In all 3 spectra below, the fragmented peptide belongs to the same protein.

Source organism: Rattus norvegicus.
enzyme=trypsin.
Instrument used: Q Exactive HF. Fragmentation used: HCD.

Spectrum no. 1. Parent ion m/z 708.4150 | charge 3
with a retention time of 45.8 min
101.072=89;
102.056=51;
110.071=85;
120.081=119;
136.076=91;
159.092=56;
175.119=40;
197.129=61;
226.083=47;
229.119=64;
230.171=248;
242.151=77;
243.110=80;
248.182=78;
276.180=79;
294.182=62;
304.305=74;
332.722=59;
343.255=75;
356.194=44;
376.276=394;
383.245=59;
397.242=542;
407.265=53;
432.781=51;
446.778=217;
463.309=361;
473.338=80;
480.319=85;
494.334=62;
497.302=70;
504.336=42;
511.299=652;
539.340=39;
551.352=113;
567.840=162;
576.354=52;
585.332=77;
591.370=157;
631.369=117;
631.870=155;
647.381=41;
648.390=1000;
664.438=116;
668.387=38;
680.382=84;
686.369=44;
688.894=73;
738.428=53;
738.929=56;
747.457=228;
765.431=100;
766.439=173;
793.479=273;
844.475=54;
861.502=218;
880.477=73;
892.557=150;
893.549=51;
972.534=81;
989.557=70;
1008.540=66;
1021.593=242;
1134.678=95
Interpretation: (tmt)-IHALEVELQNVGQSK(tmt)
Conf.: 0.99
Next best: nothing close
Peak annotations: 101.072: imm(Q), 102.056: imm(E), 110.071: imm(H), 229.119: internal EV, 230.171: cleaved tag, 242.151: internal LQ, 243.110: internal QN, 276.180: b_3²⁺, 332.722: b_4²⁺, 343.255: b_1, 356.194: internal LQN, 376.276: y_1, 397.242: b_5²⁺, 446.778: b_6²⁺, 463.309: y_2, 480.319: b_2, 511.299: b_7²⁺, 551.352: b_3, 567.840: b_8²⁺, 591.370: y_3, 631.369: y_4-NH3, 631.870: b_9²⁺, 648.390: y_4, 664.438: b_4, 680.382: b_10-NH3²⁺, 688.894: b_10²⁺, 738.428: b_11²⁺, 738.929: b_11²⁺ iso1, 747.457: y_5, 793.479: b_5, 844.475: y_6-NH3, 861.502: y_6, 892.557: b_6, 972.534: y_7-NH3, 989.557: y_7, 1021.593: b_7, 1134.678: b_8

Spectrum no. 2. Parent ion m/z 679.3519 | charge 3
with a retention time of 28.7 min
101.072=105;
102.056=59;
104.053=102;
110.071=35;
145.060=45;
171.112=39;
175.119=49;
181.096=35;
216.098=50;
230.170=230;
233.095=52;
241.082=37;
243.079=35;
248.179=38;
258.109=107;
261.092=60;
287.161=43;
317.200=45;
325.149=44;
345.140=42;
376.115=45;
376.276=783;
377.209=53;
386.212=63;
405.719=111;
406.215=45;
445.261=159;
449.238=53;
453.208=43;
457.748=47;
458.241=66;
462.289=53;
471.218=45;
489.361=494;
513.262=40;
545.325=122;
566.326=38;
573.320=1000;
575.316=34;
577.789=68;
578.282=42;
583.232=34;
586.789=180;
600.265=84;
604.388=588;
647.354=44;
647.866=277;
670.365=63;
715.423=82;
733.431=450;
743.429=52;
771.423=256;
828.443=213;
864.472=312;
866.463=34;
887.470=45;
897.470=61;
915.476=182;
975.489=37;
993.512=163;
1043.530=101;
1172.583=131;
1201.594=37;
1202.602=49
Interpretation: (tmt)-SQQPTGSQEMEDLK(tmt)
Conf.: 0.99
Next best: nothing close
Peak annotations: 101.072: imm(Q), 102.056: imm(E), 104.053: imm(M), 145.060: internal GS, 216.098: internal SQ, 230.170: cleaved tag, 233.095: internal EM-CO, 243.079: internal EM-H2O, 258.109: internal QE, 261.092: internal EM, 317.200: b_1, 345.140: internal SQE, 376.115: internal MED, 376.276: y_1, 445.261: b_2, 471.218: internal PTGSQ, 489.361: y_2, 545.325: a_3, 573.320: b_3, 600.265: internal PTGSQE, 604.388: y_3, 715.423: y_4-H2O, 733.431: y_4, 743.429: a_5, 771.423: b_5, 828.443: b_6, 864.472: y_5, 897.470: b_7-H2O, 915.476: b_7, 993.512: y_6, 1043.530: b_8, 1172.583: b_9

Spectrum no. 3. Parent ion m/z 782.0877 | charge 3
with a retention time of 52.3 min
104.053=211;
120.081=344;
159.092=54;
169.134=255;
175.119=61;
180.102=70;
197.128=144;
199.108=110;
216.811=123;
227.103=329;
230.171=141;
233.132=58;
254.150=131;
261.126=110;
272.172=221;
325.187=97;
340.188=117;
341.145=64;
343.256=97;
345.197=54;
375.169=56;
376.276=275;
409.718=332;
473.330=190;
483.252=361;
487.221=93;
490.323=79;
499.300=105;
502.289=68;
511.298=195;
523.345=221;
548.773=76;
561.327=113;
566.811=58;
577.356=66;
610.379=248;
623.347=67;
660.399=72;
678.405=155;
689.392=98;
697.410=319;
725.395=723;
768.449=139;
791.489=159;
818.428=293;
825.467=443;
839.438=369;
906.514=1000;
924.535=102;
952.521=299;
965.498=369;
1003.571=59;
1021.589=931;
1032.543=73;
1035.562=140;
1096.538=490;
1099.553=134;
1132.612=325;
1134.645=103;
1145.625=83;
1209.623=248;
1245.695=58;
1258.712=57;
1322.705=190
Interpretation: (tmt)-LFSTLDPELM(ox)LNPENLPR
Conf.: 0.99
Next best: nothing close
Peak annotations: 104.053: imm(M), 120.081: imm(F), 175.119: y_1, 230.171: cleaved tag, 272.172: y_2, 325.187: internal LNP, 340.188: internal PEL, 341.145: internal NPE, 343.256: b_1, 375.169: internal M(ox)LN, 487.221: internal PELM(ox), 490.323: b_2, 499.300: y_4, 577.356: b_3, 660.399: b_4-H2O, 678.405: b_4, 725.395: y_6, 791.489: b_5, 839.438: y_7, 906.514: b_6, 952.521: y_8, 1003.571: b_7, 1035.562: y_9-CH4SO, 1099.553: y_9, 1132.612: b_8, 1245.695: b_9
Apparently also in the isolation window: (tmt)-LAM(ox)QEFMILPVGASSFK(tmt) (3+), giving 376.276: y_1, 523.345: y_2, 561.327: b_3, 610.379: y_3, 697.410: y_4, 768.449: y_5, 818.428: b_5, 825.467: y_6, 924.535: y_7, 965.498: b_6, 1021.589: y_8, 1096.538: b_7, 1209.623: b_8, 1322.705: b_9

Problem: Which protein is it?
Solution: Golgin A3 (Golga3, D3ZLD5).

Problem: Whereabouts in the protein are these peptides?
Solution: LFSTLDPELMLNPENLPR (183-200), IHALEVELQNVGQSK (1040-1054), SQQPTGSQEMEDLK (1273-1286).

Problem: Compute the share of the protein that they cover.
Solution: The protein has 1487 residues and they cover 47 of them (3%).